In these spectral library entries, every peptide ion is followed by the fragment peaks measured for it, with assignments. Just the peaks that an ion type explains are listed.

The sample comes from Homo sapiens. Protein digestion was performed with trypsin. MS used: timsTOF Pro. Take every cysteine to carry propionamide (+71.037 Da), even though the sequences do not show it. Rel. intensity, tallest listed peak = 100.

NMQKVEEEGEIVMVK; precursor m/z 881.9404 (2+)
374.15(27) [b3]
377.22(16) [y3]
485.21(10) [b4-NH3]
502.24(9) [b4]
573.32(7) [a5]
587.76(22) [b10 2+]
601.31(100) [b5]
644.30(25) [b11 2+]
695.37(8) [y12 2+]
712.34(8) [b6-H2O]
730.36(40) [b6]
750.88(21) [y13-NH3 2+]
759.39(16) [y13 2+]
775.43(6) [y7]
873.43(24) [prec-NH3 2+]
873.93(46) [prec-NH3 2+ M+1]
904.47(9) [y8]
1033.52(35) [y9]
1045.46(13) [b9]
1162.56(58) [y10]
1174.50(7) [b10]
1175.50(9) [b10 M+1]
1261.63(46) [y11]
1386.65(8) [b12]
1387.67(12) [b12 M+1]
1389.70(6) [y12]
Confidence: 0.99

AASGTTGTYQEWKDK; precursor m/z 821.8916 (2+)
202.12(15) [a3]
262.14(12) [y2]
317.14(13) [int. ASGT]
370.17(29) [b5-H2O]
390.24(54) [y3]
471.22(100) [b6-H2O]
489.23(28) [b6]
528.25(11) [b7-H2O]
546.26(16) [b7]
549.27(31) [y8 2+]
576.32(93) [y4]
669.82(12) [y11-H2O 2+]
670.33(20) [y11-NH3 2+]
678.82(24) [y11 2+]
705.36(39) [y5]
707.33(21) [y12 2+]
707.84(35) [y12 2+ M+1]
750.86(67) [y13 2+]
777.85(12) [y14-NH3 2+]
786.37(17) [y14 2+]
792.35(9) [b9-H2O]
812.89(26) [prec-H2O 2+]
813.38(34) [prec-NH3 2+]
816.39(21) [y6-NH3]
833.41(36) [y6]
996.49(21) [y7]
1154.55(66) [y9]
1255.59(36) [y10]
1256.60(38) [y10 M+1]
1413.68(23) [y12]
1500.69(9) [y13]
1501.70(14) [y13 M+1]
Confidence: 0.99

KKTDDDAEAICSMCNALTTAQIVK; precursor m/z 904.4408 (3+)
487.72(18) [b9 2+]
544.27(27) [b10 2+]
631.30(22) [b11 2+]
659.40(36) [y6]
703.33(18) [b6]
740.33(57) [b13 2+]
760.46(100) [y7]
873.54(49) [y8]
898.77(19) [prec-NH3 3+]
919.88(23) [b16 2+]
944.56(19) [y9]
1026.97(12) [b18 2+]
1058.62(16) [y10]
1087.53(17) [b10]
1177.03(17) [b21 2+]
1232.66(64) [y11]
1363.71(14) [y12]
1450.73(16) [y13]
Confidence: 0.99

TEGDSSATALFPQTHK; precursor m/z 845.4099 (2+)
284.17(5) [y2]
385.22(7) [y3]
403.15(13) [b4]
490.18(3) [b5]
559.20(5) [b6-H2O]
577.21(6) [b6]
592.32(8) [y5-H2O]
600.82(3) [y11 2+]
610.33(100) [y5]
630.24(17) [b7-H2O]
644.34(12) [y12 2+]
648.25(13) [b7]
701.85(5) [y13 2+]
730.35(7) [y14 2+]
730.86(12) [y14 2+ M+1]
731.28(11) [b8-H2O]
739.38(4) [y6-H2O]
749.30(9) [b8]
757.40(70) [y6]
802.32(15) [b9-H2O]
820.33(8) [b9]
836.41(22) [prec-H2O 2+]
870.49(25) [y7]
905.42(3) [a10]
915.41(19) [b10-H2O]
933.42(8) [b10]
941.52(37) [y8]
1042.56(42) [y9]
1080.49(7) [b11]
1113.59(12) [y10]
1182.62(4) [y11-H2O]
1200.64(12) [y11]
1287.68(4) [y12]
1459.72(5) [y14]
Confidence: 0.99